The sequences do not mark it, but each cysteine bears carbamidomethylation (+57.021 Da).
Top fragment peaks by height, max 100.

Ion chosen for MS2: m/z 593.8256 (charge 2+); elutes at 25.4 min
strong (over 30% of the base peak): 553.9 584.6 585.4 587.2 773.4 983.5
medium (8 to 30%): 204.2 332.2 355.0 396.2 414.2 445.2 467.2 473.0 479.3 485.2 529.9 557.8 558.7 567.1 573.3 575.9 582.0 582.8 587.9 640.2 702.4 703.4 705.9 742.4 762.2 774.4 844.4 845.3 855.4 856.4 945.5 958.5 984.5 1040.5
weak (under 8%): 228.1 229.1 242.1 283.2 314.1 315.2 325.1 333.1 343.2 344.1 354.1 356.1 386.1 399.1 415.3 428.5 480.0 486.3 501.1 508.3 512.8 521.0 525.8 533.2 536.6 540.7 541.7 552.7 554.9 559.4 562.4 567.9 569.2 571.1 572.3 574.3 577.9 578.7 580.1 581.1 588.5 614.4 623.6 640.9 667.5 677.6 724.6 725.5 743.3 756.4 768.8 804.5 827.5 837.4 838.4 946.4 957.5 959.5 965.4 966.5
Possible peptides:
- GALTAAEQLQGK (prob. 99%)
Mods: none
Chemical formula: C50H87N15O18
Precursor error: +1.1 ppm
Interpreted peaks:
983.5 b10
584.6 precursor-H2O++
773.4 y7
984.5 b10 iso1
855.4 b9
204.2 y2
702.4 y6
332.2 y3
445.2 y4
414.2 b5
844.4 y8
774.4 y7 iso1
485.2 b6
396.2 b5-H2O
945.5 y9
742.4 b8
529.9 y10++
573.3 y5
856.4 b9 iso1
703.4 y6 iso1
467.2 b6-H2O
845.3 y8 iso1
1040.5 b11
614.4 b7
946.4 y9 iso1
343.2 b4
965.4 b10-H2O
574.3 y5 iso1
756.4 y7-NH3
743.3 b8 iso1
837.4 b9-H2O
314.1 y3-H2O
242.1 b3
486.3 b6 iso1
415.3 b5 iso1

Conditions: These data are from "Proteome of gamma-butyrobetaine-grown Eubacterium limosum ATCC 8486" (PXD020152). organism=Eubacterium limosum. The sample: strain: ATCC 8486; genome: CP019962.1; material: cells; treatment: gamma-butyrobetaine as growth substrate; dose: 50 mM; medium: defined anaerobic low salt medium. Peptides were produced with trypsin as the protease. Source instrument: Orbitrap Fusion. The fragment scans are low resolution (about ±0.5 m/z).